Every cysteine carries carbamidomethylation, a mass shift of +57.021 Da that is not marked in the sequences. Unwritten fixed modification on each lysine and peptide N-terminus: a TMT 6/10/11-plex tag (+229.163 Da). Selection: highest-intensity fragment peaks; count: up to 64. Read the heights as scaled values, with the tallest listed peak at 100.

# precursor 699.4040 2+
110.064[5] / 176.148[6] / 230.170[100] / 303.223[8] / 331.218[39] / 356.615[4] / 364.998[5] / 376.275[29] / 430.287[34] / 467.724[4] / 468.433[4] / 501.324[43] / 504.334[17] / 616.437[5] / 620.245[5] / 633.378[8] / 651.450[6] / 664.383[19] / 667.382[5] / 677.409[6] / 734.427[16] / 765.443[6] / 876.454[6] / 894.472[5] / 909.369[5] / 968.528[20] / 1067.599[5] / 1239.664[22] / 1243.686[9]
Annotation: 230.17 = cleaved tag; 303.22 = a1; 331.22 = b1; 376.28 = y1; 430.29 = b2; 501.32 = b3; 504.33 = y2; 633.38 = y3; 664.38 = b4; 734.43 = y4; 765.44 = b5; 876.45 = b6-H2O; 894.47 = b6; 968.53 = y6; 1067.60 = y7
Leading candidate: TVAYTEQK (0.99)
Modified residues: only the fixed ones
Monoisotopic mass: 1396.7968 Da
Error: -2.4 ppm
Cleavages seen: 7 of 7
Source protein: Protein disulfide-isomerase A3 (PDIA3, P30101)
Precursor neutral mass: 1396.793 Da
Order taken from the database: none

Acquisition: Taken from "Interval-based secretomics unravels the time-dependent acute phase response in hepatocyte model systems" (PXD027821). The sample originates from Homo sapiens. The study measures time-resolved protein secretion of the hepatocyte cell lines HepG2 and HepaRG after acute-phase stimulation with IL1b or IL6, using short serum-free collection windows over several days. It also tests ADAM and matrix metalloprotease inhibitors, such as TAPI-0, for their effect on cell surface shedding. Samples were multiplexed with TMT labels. Experimental condition: material: secretome (cell culture supernatant). For digestion, trypsin was used. Spectrometer: Q Exactive.